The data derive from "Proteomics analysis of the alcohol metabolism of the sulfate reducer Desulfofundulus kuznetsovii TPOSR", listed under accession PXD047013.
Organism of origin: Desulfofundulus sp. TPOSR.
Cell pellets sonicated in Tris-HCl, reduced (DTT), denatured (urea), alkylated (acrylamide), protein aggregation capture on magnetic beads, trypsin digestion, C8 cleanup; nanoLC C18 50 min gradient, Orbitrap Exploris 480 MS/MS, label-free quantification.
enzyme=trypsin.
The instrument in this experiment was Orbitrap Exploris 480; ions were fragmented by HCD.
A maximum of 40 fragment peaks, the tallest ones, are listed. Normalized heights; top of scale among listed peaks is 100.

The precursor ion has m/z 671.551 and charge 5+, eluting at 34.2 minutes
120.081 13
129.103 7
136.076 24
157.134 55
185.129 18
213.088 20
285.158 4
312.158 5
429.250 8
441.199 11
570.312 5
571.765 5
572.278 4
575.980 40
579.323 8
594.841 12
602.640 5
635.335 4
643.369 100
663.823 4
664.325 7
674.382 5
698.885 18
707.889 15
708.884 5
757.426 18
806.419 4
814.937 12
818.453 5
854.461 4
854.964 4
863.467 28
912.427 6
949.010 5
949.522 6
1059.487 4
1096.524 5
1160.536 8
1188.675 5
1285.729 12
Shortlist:
1) ALYGADKVYDFTLGNPDVEPPAAFKEELRK: very likely
Formula: C154H233N37O47; Protein match: Aspartate aminotransferase (SAMN02745219_03478, A0A1M6MMJ2); Position in protein: 29-58
Marked peaks: 643.369 (y11^2+) | 157.134 (a2) | 575.980 (y15^3+) | 863.467 (y15^2+) | 136.076 (imm(Y)) | 213.088 (int. PD) | 185.129 (b2) | 757.426 (y13^2+) | 698.885 (y12-18^2+) | 707.889 (y12^2+) | 120.081 (imm(F)) | 594.841 (y10^2+) | 814.937 (y14^2+) | 1285.729 (y11) | 441.199 (int. PDVE) | 429.250 (y11^3+) | 664.325 (b12-17^2+) | 129.103 (y1-18) | 912.427 (b17-17^2+) | 312.158 (int. PDV) | 1188.675 (y10) | 818.453 (b8) | 1096.524 (b10) | 949.010 (y17^2+) | 674.382 (y5) | 854.964 (y15-17^2+) | 663.823 (b12-18^2+) | 285.158 (int. LGN) | 806.419 (y14-17^2+) | 854.461 (y15-18^2+)